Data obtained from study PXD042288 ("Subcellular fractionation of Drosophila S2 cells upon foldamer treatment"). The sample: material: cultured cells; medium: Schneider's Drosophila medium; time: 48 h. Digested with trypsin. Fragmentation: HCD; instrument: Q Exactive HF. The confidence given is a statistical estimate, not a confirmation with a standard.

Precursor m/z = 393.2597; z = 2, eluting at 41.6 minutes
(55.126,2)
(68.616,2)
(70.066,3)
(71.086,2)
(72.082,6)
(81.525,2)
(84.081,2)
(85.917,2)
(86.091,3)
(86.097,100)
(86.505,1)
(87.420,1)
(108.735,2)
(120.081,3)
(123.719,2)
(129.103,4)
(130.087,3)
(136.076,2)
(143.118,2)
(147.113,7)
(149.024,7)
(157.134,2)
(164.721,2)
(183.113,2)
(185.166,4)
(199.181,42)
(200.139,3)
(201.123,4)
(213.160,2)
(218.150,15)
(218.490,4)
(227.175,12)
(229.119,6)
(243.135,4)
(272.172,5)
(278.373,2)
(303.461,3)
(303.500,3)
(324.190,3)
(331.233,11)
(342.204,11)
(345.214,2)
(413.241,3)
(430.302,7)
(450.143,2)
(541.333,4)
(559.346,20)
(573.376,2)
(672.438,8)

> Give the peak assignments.
mz,ion
147.113,y1 +K
218.150,y2 +A
331.233,y3 +L
430.302,y4 +V
559.346,y5 +E
227.175,b2 +LL
129.103,y1-18
130.087,y1-17
200.139,y2-18
201.123,y2-17
541.333,y5-18
199.181,a2
185.166,int VL-28
213.160,int VL
229.119,int EV
243.135,int LE
324.190,int LEV-18
342.204,int LEV
413.241,int EVLA
72.082,imm V
84.081,imm K-17
86.097,imm L/I

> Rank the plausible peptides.
LLEVLAK
Confidence: 99%

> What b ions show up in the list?
b2.

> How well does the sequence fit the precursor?
m/z (calc) = 393.2602; error = -1.3 ppm.

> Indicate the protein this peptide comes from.
GTPase-GDP dissociation stimulator vimar (vimar, A1Z6S7), residues 362 to 368.